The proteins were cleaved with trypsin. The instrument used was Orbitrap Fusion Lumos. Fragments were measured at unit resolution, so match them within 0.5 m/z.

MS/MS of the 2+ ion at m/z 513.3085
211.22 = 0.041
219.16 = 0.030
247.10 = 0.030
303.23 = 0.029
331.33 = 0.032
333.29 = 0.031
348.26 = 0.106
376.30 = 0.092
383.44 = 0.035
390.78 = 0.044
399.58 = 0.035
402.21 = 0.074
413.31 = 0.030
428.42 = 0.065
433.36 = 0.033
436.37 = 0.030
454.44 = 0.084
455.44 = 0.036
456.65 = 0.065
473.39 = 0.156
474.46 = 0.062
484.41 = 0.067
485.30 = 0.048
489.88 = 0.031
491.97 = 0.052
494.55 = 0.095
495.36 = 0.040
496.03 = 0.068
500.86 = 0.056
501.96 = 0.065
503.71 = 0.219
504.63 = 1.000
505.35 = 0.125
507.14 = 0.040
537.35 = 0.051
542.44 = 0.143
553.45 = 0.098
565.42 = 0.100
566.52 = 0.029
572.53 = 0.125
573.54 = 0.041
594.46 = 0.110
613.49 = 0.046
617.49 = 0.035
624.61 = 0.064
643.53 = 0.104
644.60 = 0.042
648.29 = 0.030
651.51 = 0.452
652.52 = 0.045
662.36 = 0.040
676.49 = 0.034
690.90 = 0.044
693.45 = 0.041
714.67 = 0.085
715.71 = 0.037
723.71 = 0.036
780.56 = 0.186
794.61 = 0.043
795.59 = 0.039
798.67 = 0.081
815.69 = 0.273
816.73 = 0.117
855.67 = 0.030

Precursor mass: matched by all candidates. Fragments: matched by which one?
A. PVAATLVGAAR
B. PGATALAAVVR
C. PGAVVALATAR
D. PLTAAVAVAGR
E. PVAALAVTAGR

Best fit: D
Counting the matched b and y ions gives 4 for A, 1 for B, 3 for C, 14 for D and 4 for E.

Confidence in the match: high
Identified fragments:
211.22	b2
303.23	y3
383.44	b4
436.37	b5-H2O
454.44	b5
473.39	y5
474.46	y5 M+1
504.63	precursor-H2O++
553.45	b6
572.53	y6
573.54	y6 M+1
624.61	b7
643.53	y7
644.60	y7 M+1
714.67	y8
715.71	y8 M+1
723.71	b8
794.61	b9
798.67	y9-NH3
815.69	y9
816.73	y9 M+1